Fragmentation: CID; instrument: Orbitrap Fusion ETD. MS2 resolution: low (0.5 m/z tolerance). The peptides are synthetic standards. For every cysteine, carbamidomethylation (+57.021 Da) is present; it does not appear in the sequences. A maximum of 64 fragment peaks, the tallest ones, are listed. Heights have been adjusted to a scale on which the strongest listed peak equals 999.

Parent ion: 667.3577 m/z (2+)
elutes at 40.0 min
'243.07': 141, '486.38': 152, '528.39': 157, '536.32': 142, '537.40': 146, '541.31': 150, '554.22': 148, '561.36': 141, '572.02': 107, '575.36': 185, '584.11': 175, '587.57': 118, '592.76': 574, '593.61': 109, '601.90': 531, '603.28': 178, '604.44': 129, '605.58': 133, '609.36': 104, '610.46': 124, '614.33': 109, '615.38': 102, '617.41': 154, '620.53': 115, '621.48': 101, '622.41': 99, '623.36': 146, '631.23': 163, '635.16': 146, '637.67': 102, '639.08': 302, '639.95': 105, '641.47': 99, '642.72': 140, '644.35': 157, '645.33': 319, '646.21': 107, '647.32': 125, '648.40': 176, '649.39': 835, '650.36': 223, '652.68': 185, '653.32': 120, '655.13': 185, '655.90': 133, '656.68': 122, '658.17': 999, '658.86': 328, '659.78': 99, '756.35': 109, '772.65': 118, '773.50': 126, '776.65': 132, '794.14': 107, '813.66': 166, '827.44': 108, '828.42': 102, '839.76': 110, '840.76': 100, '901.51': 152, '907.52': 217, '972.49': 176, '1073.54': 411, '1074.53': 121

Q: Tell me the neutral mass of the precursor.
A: Multiplying (m/z − 1.00728) by 2 gives a neutral mass of 1332.701 Da.

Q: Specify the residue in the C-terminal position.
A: That is leucine or isoleucine (L/I).

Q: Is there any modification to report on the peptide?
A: No, none to report.

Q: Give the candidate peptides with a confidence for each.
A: LALENMTKATEL
Assignment confidence: confident

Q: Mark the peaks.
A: precursor-H2O++ = 658.17; b11++ or y11-H2O++ = 601.90; b10 = 1073.54; y6-NH3 = 645.33; y8 = 907.52; y10++ = 575.36; b9 = 972.49; y6-H2O or a6 = 644.35; b8 = 901.51; b5 = 541.31; y5 = 561.36; b7 = 773.50; b10 isotope = 1074.53; b7-NH3 = 756.35; y6-NH3 isotope = 646.21

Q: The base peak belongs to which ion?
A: The peak at m/z 658.17 is precursor-H2O++: the whole peptide after loss of water.

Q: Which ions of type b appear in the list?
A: b5, b7, b8, b9 and b10.